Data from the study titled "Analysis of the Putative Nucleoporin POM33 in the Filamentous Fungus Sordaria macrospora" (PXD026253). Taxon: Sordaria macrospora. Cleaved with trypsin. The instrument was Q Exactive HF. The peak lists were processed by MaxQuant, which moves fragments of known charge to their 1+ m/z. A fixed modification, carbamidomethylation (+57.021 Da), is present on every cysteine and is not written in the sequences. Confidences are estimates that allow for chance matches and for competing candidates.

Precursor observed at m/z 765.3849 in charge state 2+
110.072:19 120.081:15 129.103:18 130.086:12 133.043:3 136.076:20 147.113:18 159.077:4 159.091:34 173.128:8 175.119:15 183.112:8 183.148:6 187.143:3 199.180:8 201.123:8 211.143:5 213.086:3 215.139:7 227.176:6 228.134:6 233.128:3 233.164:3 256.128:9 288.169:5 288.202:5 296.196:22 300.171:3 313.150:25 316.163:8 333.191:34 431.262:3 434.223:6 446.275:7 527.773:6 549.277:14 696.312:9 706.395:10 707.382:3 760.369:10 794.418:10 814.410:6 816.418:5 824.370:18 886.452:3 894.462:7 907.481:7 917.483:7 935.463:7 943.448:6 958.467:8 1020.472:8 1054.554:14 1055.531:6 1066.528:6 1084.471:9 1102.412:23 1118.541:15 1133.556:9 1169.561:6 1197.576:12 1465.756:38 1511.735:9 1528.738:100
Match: [Formyl]-NLGVHM[Oxidation]QPYLWK
Reliability: fairly confident, 90%
Modified residues: formylation on the N-terminus and oxidation on M6
Error: +3.6 ppm
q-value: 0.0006
From protein: Small ribosomal subunit protein uS2 (RPS0, A0A8S8ZKC6)
Residues: 31-42
Neutral mass: 1528.755 Da
Order not shown by the fragments: N1-L2, P8-Y9
Interpreted peaks: 110.072 (imm H); 129.103 (y1-H2O); 130.086 (y1-NH3); 136.076 (imm Y); 147.113 (y1); 159.091 (imm W); 228.134 (a2); 256.128 (b2); 313.150 (b3); 316.163 (y2-NH3); 333.191 (y2); 446.275 (y3); 549.277 (b5); 696.312 (b6); 706.395 (y5); 760.369 (b7-CH4SO); 824.370 (b7); 917.483 (y7-CH4SO); 1118.541 (y8); 1197.576 (b10)